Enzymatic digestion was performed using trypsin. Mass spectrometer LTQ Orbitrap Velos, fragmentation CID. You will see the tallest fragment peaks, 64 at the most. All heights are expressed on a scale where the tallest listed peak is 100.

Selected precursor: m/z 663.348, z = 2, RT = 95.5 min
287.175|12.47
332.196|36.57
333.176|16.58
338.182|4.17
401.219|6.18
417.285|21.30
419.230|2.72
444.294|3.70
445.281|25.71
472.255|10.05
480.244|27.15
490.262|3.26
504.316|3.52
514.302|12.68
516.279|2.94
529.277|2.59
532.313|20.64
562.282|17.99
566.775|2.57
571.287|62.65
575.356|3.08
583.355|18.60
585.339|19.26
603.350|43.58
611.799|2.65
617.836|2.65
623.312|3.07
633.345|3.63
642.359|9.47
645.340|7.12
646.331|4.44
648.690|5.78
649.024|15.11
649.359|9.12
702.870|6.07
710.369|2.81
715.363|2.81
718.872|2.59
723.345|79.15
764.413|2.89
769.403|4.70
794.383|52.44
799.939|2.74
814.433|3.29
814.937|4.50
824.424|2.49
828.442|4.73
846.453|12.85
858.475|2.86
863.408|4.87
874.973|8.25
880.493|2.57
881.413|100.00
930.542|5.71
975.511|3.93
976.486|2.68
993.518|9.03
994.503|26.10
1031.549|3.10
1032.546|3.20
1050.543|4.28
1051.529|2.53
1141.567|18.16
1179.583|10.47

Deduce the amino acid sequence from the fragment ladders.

The uncharged mass of the precursor at m/z 663.348 (2+) is 1324.681 Da.

Starting from water plus a proton (19.018), the y series reads from the C-terminus:
y 333.176: +314.158 = a gap consistent with K + W
y 480.244: +147.068 = F
y 723.345: +243.101 = a gap consistent with D + Q, or E + N, or G + W
y 794.383: +71.038 = A
y 881.413: +87.030 = S
y 994.503: +113.090 = L/I
y 1141.567: +147.064 = F
MH+ minus the last y ion: 184.12 = a gap consistent with A + L/I

b ladder from the N-terminus, baseline proton = 1.007:
b 332.196: +331.189 = a stretch of undetermined residues
b 445.281: +113.085 = L/I
b 532.313: +87.032 = S
b 603.350: +71.037 = A
b 846.453: +243.103 = a gap consistent with D + K, or D + Q, or E + N, or G + W
b 993.518: +147.065 = F
b 1050.543: +57.025 = G
b 1179.583: +129.040 = E
The gap from the last b ion to the whole peptide (MH+, less water) is 128.10, which corresponds to K

The steps fix <184.12>FLSA<243.103>FGEK, where a mass stands for residues that they leave open. Leu and Ile weigh the same, so both are written L.

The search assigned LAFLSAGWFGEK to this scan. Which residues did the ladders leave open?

184.12 = LA (calculated 184.121)
243.103 = GW (calculated 243.101)
Peptide mass: 1324.682 Da (calculated).

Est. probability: 99%
Peaks accounted for: b3 at 332.196, y3 at 333.176, a4 at 417.285, internal AFLS at 419.230, b4 at 445.281, y4 at 480.244, a5 at 504.316, b5-H2O at 514.302, b5 at 532.313, y10-H2O++ at 562.282, y10++ at 571.287, a6 at 575.356, b6-H2O at 585.339, b6 at 603.350, b7-H2O at 642.359, y6 at 723.345, y7 at 794.383, b8-H2O at 828.442, b8 at 846.453, y8-H2O at 863.408, y8 at 881.413, b9-H2O at 975.511, y9-H2O at 976.486, b9 at 993.518, y9 at 994.503, b10 at 1050.543, y10 at 1141.567, b11 at 1179.583